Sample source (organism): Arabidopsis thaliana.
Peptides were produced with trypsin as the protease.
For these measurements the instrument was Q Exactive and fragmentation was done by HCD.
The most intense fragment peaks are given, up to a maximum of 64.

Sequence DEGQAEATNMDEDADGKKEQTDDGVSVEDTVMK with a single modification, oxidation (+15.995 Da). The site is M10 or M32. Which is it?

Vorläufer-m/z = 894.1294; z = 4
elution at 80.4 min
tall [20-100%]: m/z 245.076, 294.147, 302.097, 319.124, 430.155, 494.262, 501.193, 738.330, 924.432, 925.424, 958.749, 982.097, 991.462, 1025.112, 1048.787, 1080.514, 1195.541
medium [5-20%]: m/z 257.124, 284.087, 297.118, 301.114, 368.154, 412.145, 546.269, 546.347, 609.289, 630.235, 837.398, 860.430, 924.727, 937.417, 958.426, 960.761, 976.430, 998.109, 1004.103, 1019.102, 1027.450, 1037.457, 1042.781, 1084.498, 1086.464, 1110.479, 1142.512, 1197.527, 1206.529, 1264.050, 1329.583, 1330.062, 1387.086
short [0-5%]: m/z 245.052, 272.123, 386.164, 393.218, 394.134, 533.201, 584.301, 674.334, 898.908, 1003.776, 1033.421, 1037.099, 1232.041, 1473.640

The peptide is DEGQAEATNMDEDADGKKEQTDDGVSVEDTVM[+15.9949]K, with the modification on M32. ion(s): y2 at 294.147, y6 at 738.330 and y8 at 924.432 | fits: M32 | does not fit: M10.

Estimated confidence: 99%
Labelled peaks: b2 = 245.08 | y8 = 924.43 | y2 = 294.15 | y29+++ = 1048.79 | y6 = 738.33 | y28+++ = 1025.11 | y27+++ = 982.10 | y10 = 1080.51 | b4 = 430.16 | b5 = 501.19 | y18++ = 991.46 | y11 = 1195.54 | b3 = 302.10 | y4 = 494.26 | y26+++ = 958.43 | y7 = 837.40 | y5 = 609.29 | y8-CH4SO = 860.43 | y23++ = 1264.05 | y20++ = 1084.50 | internal GQA = 257.12 | y22++ = 1206.53 | b6 = 630.24 | y25+++ = 924.73 | y31+++ = 1110.48 | b4-H2O = 412.15 | b3-H2O = 284.09 | y24++ = 1329.58 | y22-H2O++ = 1197.53 | internal AEA = 272.12 | internal EGQA = 386.16 | y3 = 393.22 | y6-CH4SO = 674.33 | y16++ = 898.91